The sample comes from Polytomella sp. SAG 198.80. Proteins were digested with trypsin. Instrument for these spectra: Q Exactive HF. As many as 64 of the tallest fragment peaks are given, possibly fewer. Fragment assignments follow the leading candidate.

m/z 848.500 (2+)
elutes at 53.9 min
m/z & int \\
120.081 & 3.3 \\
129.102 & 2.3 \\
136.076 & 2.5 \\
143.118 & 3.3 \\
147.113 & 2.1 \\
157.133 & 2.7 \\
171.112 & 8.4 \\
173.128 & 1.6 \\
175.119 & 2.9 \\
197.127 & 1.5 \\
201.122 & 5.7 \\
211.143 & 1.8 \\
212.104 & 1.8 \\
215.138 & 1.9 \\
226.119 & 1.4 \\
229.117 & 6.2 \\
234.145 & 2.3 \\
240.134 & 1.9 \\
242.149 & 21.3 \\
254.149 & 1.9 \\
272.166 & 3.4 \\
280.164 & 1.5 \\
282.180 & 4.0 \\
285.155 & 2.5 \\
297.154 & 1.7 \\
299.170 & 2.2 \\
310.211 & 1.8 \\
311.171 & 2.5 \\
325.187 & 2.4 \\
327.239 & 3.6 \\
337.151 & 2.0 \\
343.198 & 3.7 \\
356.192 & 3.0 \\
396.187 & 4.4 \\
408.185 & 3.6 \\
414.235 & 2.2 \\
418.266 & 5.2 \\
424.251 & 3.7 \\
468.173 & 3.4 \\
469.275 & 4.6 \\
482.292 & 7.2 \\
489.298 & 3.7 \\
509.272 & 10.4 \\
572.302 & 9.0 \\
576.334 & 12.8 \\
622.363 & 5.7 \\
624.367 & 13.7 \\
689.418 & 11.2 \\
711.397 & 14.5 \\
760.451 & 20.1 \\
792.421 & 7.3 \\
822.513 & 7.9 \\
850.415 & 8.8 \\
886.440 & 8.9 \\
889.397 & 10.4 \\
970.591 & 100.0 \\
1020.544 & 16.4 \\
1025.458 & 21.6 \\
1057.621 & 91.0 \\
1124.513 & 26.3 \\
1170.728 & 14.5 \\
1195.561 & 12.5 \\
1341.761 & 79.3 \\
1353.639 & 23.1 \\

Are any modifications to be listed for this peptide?
No, nothing to report.

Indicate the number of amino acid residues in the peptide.
18 residues in total.

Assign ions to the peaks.
y1-H2O at 129.10 | a2 at 143.12 | y1 at 147.11 | b2 at 171.11 | internal LS-CO at 173.13 | internal LS at 201.12 | internal PL at 211.14 | y2 at 234.15 | b3 at 242.15 | internal PLA at 282.18 | internal IGN at 285.16 | internal ALSA at 343.20 | internal AIGN at 356.19 | y4 at 418.27 | internal PLALS at 482.29 | y5 at 489.30 | b6-NH3 at 509.27 | y6 at 576.33 | b7-NH3 at 622.36 | y7 at 689.42 | y8 at 760.45 | y10 at 970.59 | y11 at 1057.62 | y14 at 1341.76

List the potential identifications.
AVAIGNLSPLALSAALSK - 99%